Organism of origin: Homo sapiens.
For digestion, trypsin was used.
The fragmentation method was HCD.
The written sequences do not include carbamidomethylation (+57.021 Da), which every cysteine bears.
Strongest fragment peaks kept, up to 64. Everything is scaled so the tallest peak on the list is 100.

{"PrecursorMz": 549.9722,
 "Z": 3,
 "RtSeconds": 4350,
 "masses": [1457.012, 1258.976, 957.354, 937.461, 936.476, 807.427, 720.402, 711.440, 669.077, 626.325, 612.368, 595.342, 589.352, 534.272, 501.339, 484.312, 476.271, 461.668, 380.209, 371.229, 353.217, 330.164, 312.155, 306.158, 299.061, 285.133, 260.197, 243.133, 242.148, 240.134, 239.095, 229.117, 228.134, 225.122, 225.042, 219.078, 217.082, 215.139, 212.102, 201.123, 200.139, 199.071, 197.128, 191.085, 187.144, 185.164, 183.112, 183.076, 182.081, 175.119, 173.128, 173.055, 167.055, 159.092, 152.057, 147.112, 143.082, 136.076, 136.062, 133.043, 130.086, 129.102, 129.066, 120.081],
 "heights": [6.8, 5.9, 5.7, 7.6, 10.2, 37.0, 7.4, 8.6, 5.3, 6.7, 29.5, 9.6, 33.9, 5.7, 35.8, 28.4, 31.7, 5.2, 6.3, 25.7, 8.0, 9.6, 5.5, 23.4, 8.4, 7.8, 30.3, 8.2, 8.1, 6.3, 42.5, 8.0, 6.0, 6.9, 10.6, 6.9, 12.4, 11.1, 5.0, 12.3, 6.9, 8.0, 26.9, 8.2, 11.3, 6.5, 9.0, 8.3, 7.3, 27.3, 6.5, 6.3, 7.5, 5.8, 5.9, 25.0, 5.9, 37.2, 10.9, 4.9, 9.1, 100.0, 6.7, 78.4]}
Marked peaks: y1 at 147.112, y2 at 260.197, y4 at 476.271, y5 at 589.352, y6 at 720.402, y7 at 807.427, y8 at 936.476, b3 at 371.229, b4 at 484.312, b5 at 612.368, b6 at 711.440, y1-H2O at 129.102, y1-NH3 at 130.086, b3-H2O at 353.217, b5-NH3 at 595.342, internal LSE-H2O at 312.155, internal LSE at 330.164
Hits:
- KLELQVESMLSEIK via the M+1 peak, 90%
Modifications: none
Matched intensity: 42%
Backbone bonds with an ion: 10 of 13
Protein match: Optineurin (OPTN, Q96CV9)
Taxon: Homo sapiens
Precursor neutral mass: 1646.895 Da (M+1 peak)
Stretches of unproven order: K1-E3, S11-E12